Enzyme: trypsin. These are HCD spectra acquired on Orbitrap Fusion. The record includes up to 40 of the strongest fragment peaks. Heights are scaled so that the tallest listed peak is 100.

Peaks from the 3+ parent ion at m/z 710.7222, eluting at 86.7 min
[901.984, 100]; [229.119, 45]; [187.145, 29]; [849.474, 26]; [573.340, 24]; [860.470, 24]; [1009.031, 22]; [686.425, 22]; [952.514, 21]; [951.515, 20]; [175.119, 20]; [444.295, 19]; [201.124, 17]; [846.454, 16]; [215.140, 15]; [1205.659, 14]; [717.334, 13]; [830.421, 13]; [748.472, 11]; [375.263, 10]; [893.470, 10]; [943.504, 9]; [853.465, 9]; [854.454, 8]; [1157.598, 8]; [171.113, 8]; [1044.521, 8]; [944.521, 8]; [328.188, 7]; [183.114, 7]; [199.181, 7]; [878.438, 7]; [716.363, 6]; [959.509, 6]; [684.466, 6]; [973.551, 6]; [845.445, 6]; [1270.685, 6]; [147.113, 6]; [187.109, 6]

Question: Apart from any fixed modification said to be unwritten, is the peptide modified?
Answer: Yes. Mods: propionamide on C12.

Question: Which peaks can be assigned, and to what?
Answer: 175.119 -> y1 | 444.295 -> y4 | 573.340 -> y5 | 686.425 -> y6 | 860.470 -> y7 | 973.551 -> y8 | 853.465 -> y14++ | 901.984 -> y15++ | 951.515 -> y16++ | 1009.031 -> y17++ | 229.119 -> b2 | 328.188 -> b3 | 1044.521 -> b9 | 1157.598 -> b10 | 1270.685 -> b11 | 893.470 -> y15-NH3++ | 201.124 -> a2 | 171.113 -> int. GL | 717.334 -> int. PANRYD

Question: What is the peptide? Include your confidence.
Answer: IDVPANRYDLLC(pam)LEGLVR (0.90)

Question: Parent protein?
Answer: Phenylalanine--tRNA ligase beta subunit (FARSB, Q9NSD9), residues 65 to 82.

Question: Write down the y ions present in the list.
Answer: y1, y4, y5, y6, y7, y8, y14, y15, y16 and y17.